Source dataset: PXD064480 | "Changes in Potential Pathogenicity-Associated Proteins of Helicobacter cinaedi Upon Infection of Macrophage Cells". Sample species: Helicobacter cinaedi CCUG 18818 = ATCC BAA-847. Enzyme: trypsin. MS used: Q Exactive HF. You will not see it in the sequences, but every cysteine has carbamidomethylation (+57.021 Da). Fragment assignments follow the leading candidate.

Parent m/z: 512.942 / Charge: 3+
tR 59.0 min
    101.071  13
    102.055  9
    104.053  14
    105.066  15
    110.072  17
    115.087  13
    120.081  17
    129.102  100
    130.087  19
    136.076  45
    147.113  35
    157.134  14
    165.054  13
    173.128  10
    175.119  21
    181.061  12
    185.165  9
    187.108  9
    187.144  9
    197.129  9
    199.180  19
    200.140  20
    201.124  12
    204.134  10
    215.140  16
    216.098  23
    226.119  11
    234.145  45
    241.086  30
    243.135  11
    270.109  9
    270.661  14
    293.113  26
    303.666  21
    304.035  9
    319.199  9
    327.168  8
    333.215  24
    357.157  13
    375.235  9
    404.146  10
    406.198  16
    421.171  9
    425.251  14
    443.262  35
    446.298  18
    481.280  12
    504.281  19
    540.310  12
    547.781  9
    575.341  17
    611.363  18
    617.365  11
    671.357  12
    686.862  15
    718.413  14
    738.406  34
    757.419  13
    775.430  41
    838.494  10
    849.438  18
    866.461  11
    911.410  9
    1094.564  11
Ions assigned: {"147.113": "y1 +K", "234.145": "y2 +S", "333.215": "y3 +V", "446.298": "y4 +I", "575.341": "y5 +E", "738.406": "y6 +Y", "866.461": "y7 +Q", "1094.564": "y9 +PM", "547.781": "y9^2", "216.098": "b2 +SQ", "443.262": "b4 +KV", "540.310": "b5 +P", "270.661": "b5^2", "671.357": "b6 +M", "129.102": "y1-H2O", "130.087": "y1-NH3", "215.140": "y4-NH3^2", "849.438": "y7-NH3", "327.168": "b3-NH3", "425.251": "b4-H2O", "357.157": "int(PMQ)", "406.198": "int(YEI)", "421.171": "int(QYE)", "101.071": "immonium Q", "102.055": "immonium E", "104.053": "immonium M", "136.076": "immonium Y"}
Leading candidate: SQKVPMQYEIVSK
Posterior probability: 99%
Chemical formula: C68H113N17O21S
Explained intensity: 53%
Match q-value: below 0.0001
Protein: YceI-like domain protein (HCBAA847_2166, A0AAI8MQV1)
Protein positions: 127-139
Measured neutral mass: 1535.804 Da
Order not fixed by the main ion series: S1-Q2, K3-V4